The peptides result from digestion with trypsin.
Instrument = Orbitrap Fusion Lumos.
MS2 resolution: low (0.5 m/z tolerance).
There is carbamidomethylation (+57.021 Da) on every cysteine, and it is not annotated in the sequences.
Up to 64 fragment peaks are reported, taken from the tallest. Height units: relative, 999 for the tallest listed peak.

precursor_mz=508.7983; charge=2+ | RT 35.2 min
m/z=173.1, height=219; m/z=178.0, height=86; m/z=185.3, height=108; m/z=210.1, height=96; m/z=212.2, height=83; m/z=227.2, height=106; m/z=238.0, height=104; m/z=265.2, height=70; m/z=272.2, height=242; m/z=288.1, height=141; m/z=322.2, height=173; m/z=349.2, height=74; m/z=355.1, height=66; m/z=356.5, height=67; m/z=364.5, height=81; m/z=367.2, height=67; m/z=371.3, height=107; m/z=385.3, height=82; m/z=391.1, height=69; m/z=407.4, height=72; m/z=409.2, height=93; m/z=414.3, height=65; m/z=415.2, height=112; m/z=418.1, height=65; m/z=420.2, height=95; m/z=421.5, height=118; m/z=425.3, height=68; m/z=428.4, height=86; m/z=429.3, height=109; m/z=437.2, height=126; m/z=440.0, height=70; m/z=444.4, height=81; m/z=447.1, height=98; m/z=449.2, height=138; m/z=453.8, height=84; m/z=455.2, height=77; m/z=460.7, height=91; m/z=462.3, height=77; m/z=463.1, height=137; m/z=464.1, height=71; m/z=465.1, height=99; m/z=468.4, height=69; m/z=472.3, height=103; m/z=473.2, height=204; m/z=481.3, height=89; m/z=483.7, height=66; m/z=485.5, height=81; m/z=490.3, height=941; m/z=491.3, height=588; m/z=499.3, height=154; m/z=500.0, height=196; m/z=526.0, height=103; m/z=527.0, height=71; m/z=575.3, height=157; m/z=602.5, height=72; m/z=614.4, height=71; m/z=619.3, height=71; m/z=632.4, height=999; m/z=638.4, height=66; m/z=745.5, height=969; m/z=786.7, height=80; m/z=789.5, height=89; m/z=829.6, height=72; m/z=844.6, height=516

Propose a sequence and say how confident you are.
- TAVLGTWLR (prob. 99%)

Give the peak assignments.
632.4 (y5) | 745.5 (y6) | 844.6 (y7) | 272.2 (b3) | 173.1 (b2) | 500.0 (prec-18^2) | 575.3 (y4) | 288.1 (y2 or y4^2) | 385.3 (b4) | 614.4 (y5-18) | 425.3 (b5-17) | 367.2 (b4-18)

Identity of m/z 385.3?
The signal at m/z 385.3 corresponds to b4, namely the first 4 residues (TAVL), charge 1+.

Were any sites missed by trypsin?
The peptide contains none.

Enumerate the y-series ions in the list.
y4, y5, y6 and y7.

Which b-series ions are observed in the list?
b2, b3 and b4.